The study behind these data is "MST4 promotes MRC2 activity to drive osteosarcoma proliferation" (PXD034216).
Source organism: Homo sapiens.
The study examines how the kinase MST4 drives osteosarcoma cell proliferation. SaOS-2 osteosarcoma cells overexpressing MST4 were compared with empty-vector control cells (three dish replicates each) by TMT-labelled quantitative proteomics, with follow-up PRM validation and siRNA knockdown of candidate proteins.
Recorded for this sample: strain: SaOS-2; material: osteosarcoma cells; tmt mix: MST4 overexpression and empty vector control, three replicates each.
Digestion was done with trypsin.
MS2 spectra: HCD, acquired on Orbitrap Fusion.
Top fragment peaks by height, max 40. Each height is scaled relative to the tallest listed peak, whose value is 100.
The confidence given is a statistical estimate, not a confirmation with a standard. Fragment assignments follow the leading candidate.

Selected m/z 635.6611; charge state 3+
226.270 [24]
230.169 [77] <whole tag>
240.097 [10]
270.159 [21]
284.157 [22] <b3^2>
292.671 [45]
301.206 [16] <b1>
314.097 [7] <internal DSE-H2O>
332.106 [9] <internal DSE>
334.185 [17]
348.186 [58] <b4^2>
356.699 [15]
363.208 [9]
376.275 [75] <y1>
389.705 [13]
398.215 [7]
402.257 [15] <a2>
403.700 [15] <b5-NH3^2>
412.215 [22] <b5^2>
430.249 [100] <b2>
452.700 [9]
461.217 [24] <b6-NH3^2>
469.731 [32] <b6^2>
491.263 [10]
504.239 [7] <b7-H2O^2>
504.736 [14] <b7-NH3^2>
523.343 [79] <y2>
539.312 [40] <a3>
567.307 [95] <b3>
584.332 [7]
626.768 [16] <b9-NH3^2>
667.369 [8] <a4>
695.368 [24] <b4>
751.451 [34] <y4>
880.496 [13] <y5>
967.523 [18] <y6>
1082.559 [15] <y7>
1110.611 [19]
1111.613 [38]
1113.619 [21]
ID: (+229.16)-AEHQQDSEDLFK(+229.16) [0.99]
Calculated mass: 1903.9682 Da; Intensity explained: 76%; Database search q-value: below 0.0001; Protein: SUN domain-containing protein 2 (SUN2, Q9UH99); Location: 364-375; Protein's organism: Homo sapiens; Observed mass: 1903.961 Da